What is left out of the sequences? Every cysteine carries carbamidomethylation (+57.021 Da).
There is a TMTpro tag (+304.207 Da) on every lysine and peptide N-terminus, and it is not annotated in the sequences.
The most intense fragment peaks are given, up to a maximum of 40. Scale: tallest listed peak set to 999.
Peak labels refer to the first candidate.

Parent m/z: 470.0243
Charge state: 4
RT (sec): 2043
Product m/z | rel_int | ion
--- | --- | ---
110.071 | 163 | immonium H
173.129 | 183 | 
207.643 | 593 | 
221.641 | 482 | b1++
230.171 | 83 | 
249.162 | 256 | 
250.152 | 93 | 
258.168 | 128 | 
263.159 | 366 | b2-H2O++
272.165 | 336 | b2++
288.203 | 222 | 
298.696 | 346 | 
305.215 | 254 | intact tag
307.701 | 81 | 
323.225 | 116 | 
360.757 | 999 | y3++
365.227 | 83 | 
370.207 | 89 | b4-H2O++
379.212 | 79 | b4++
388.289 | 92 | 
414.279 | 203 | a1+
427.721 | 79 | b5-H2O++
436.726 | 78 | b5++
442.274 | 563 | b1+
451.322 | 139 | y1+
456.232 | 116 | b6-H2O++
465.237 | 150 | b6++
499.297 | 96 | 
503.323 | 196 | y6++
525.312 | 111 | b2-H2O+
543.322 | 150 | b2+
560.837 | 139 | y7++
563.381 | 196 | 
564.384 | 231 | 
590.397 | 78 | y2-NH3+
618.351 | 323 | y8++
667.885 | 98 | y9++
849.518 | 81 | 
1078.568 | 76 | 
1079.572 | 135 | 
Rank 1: HTVDDGLDIRK - secure
Mods: only the fixed ones | Mass error: +0.9 ppm | Bond coverage: 8 of 10 | Source protein: Cullin-associated NEDD8-dissociated protein 1 (Cand1, Q6ZQ38) | Protein's organism: Mus musculus | Stretches of unproven order: L7-D8, I9-R10

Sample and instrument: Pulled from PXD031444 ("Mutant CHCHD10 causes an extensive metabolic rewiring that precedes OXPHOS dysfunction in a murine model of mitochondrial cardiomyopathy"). Sample species: Mus musculus. Cleaved with trypsin. Spectra from Orbitrap Fusion Lumos, fragmentation method HCD.